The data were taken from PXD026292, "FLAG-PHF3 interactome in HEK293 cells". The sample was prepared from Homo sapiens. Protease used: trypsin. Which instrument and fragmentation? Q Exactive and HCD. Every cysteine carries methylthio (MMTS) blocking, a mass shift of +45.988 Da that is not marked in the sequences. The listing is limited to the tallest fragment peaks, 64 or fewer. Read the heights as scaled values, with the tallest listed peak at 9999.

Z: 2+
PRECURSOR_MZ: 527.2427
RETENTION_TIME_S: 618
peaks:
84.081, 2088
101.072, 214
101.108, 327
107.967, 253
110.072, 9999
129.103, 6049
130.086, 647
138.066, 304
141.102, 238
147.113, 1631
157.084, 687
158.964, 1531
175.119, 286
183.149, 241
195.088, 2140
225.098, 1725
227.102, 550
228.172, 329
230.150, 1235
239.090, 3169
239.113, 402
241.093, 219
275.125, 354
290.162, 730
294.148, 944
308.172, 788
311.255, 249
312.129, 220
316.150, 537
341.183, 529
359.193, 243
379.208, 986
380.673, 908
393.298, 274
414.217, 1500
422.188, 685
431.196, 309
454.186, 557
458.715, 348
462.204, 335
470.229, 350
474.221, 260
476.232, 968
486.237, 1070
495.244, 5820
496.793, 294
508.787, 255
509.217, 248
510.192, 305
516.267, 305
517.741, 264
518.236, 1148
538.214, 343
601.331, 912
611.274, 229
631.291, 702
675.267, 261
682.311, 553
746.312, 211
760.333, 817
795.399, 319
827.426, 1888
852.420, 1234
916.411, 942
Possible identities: {"HGLAHDEM[+15.9949]K": "very high"}
Elemental formula: C43H68N14O15S
Precursor error: -0.1 ppm
Bonds covered: 8 of 8
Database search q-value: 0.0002
Protein: Thyroid hormone receptor-associated protein 3 (THRAP3, Q9Y2W1)
Order taken from the database: none
Ion assignments: 110.072 is H immonium, 129.103 is y(1)-H2O, 495.244 is precursor-CH4SO(2+), 195.088 is b(2), 84.081 is K-NH3 immonium, 147.113 is y(1), 230.150 is y(2)-CH4SO, 852.420 is y(8)-CH4SO, 518.236 is precursor-H2O(2+), 379.208 is b(4), 294.148 is y(2), 916.411 is y(8), 380.673 is b(7)(2+), 760.333 is b(7), 308.172 is b(3), 290.162 is b(3)-H2O, 631.291 is b(6), 130.086 is y(1)-NH3, 454.186 is b(8)(2+), 682.311 is y(6)-CH4SO, 316.150 is b(6)(2+), 458.715 is y(8)(2+), 538.214 is y(4), 101.108 is K immonium, 795.399 is y(7)-CH4SO, 516.267 is b(5), 675.267 is y(5), 474.221 is y(4)-CH4SO, 359.193 is y(3)-CH4SO, 611.274 is y(5)-CH4SO, 746.312 is y(6)